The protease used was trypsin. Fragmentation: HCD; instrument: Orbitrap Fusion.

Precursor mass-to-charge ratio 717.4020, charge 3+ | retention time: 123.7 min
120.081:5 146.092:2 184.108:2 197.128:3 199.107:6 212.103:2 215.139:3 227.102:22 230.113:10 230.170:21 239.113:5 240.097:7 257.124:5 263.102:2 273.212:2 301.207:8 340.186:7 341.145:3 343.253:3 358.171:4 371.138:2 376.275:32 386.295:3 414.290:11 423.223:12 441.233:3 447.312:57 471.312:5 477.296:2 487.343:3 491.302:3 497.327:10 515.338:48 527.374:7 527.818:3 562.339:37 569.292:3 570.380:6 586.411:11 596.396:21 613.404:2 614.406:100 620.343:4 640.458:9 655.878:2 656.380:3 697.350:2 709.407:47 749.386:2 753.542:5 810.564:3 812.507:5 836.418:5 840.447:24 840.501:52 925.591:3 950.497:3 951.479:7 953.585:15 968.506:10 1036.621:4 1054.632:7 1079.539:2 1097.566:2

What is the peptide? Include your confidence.
(+229.16)-ALTVPELTQQMFDAK(+229.16)
Reliability: 99%
Competing matches: none

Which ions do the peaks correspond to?
120.081 [imm(F)] | 197.128 [int VP] | 199.107 [int PE-CO] | 212.103 [int TQ-H2O] | 215.139 [int LT] | 227.102 [int PE] | 230.113 [int TQ] | 230.170 [tag ion] | 257.124 [int QQ] | 263.102 [int FD] | 273.212 [a1] | 301.207 [b1] | 340.186 [int PEL] | 358.171 [int TQQ] | 376.275 [y1] | 386.295 [a2] | 414.290 [b2] | 441.233 [int PELT] | 447.312 [y2] | 487.343 [a3] | 497.327 [b3-H2O] | 515.338 [b3] | 562.339 [y3] | 569.292 [int PELTQ] | 586.411 [a4] | 596.396 [b4-H2O] | 614.406 [b4] | 697.350 [int PELTQQ] | 709.407 [y4] | 812.507 [a6] | 840.447 [y5] | 840.501 [b6] | 925.591 [a7] | 950.497 [y6-H2O] | 951.479 [y6-NH3] | 953.585 [b7] | 968.506 [y6] | 1036.621 [b8-H2O] | 1054.632 [b8] | 1079.539 [y7-NH3]

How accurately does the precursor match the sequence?
That is an error of -0.8 ppm, since the calculated m/z is 717.4026.

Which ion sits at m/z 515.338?
The signal at m/z 515.338 is annotated b3: the first 3 residues (ALT), charge 1+.

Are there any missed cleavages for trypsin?
No site was missed.

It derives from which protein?
Tubulin beta-1 chain (betaTub56D, Q24560), residues 283 to 297; number of other genes with the same peptide: 6.